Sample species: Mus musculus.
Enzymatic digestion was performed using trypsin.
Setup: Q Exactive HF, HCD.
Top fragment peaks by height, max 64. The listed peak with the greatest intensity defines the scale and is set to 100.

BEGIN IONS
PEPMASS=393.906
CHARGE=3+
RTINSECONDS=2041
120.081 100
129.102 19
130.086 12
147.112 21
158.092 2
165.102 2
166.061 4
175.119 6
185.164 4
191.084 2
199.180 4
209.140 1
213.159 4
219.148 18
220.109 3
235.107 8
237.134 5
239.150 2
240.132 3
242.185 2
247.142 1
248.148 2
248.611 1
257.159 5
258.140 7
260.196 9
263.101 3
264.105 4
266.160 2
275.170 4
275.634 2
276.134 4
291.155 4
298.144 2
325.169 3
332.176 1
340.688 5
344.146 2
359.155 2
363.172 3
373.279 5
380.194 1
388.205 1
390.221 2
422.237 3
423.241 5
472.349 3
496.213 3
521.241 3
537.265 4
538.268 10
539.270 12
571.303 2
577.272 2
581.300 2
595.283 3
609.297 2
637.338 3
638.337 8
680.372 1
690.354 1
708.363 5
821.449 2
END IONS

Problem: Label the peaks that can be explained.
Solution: 147.11 is y(1) +K, 260.20 is y(2) +L, 373.28 is y(3) +L, 472.35 is y(4) +V, 237.13 is b(2) +VH, 595.28 is b(5) +KDD, 298.14 is b(5)^2+, 708.36 is b(6) +L, 129.10 is y(1)-H2O, 130.09 is y(1)-NH3, 242.19 is y(2)-H2O, 577.27 is b(5)-H2O, 690.35 is b(6)-H2O, 209.14 is a(2), 680.37 is a(6)

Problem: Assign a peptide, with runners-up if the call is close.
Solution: VHKDDLVLLK
Match probability: 0.99

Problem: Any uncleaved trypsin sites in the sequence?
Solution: 1, after K3.

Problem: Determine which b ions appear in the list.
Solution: b2, b5 and b6.

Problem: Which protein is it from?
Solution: Syntaxin-17 (Stx17, Q9D0I4), residues 79 to 88.